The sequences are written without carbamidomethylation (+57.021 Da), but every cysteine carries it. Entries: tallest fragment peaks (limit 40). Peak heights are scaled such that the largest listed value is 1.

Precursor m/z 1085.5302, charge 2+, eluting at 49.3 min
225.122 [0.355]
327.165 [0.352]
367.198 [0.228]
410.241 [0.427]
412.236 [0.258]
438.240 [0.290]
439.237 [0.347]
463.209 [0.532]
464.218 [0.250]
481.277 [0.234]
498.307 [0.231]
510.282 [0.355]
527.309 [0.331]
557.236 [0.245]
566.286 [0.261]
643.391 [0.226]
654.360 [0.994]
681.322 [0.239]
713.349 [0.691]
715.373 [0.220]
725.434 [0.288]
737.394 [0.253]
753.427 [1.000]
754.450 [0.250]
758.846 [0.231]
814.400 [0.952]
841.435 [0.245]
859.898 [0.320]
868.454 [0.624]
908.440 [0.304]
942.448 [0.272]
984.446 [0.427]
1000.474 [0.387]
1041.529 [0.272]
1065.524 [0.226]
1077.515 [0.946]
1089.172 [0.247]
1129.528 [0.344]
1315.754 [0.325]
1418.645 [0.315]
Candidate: GIANVAQVDCTVQTHLCQR (0.99)
Mods: only the fixed ones; Formula: C88H148N30O30S2; Monoisotopic mass: 2169.0419 Da; Intensity explained: 45%; Bonds covered: 9 of 18; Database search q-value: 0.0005
Explained peaks: 753.427 = b8, 654.360 = b7, 814.400 = y6, 713.349 = y5, 868.454 = b9, 463.209 = y3, 1000.474 = y17^2, 1129.528 = b11, 438.240 = b5-NH3, 725.434 = a8, 942.448 = y7, 1041.529 = y8, 758.846 = y12^2

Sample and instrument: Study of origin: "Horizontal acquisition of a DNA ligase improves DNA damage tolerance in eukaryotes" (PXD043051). The sample derives from Adineta vaga. The sample: material: whole animal soluble protein extract. Protein cleavage by trypsin. Acquired on timsTOF Pro.